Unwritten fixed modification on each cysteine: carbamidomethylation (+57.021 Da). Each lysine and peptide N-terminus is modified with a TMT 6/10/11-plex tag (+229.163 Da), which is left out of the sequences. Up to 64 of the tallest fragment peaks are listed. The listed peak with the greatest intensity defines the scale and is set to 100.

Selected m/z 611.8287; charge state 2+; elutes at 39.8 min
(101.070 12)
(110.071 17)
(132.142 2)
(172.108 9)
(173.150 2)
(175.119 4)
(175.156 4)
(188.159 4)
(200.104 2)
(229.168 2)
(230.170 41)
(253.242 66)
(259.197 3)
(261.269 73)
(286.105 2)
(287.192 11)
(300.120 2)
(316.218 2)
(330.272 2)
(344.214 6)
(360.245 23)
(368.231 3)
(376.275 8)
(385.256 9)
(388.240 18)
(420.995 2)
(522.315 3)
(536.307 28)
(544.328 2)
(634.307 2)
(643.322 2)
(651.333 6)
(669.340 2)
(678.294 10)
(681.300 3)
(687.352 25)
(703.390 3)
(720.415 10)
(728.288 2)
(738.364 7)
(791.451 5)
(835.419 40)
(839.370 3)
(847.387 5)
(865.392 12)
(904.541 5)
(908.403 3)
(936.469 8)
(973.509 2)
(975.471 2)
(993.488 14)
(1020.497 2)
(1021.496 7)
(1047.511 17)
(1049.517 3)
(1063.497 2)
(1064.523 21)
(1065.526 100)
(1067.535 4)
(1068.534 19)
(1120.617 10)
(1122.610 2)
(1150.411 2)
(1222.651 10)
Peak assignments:
- 230.170: whole tag
- 259.197: a1
- 287.192: b1
- 300.120: internal PSD
- 360.245: a2
- 376.275: y1
- 388.240: b2
- 536.307: y2
- 634.307: y3-NH3
- 651.333: y3
- 669.340: b5-H2O
- 687.352: b5
- 738.364: y4
- 835.419: y5
- 847.387: b6
- 936.469: y6
- 1222.651: prec
Putative peptide: GTPSDCK, almost certain, 99%
Modifications: only the fixed ones
Chemical formula: C45[13C]8H89N11[15N]2O17S
Monoisotopic mass: 1221.6429 Da
Precursor error: -0.1 ppm
Intensity explained: 33%
Cleavages seen: 6 of 6
Precursor neutral mass: 1221.643 Da
Stretches of unproven order: none

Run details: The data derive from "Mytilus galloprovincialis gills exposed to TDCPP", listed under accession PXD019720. Sample source (organism): Mytilus galloprovincialis. Cleavage enzyme: trypsin. Which instrument? LTQ Orbitrap Elite.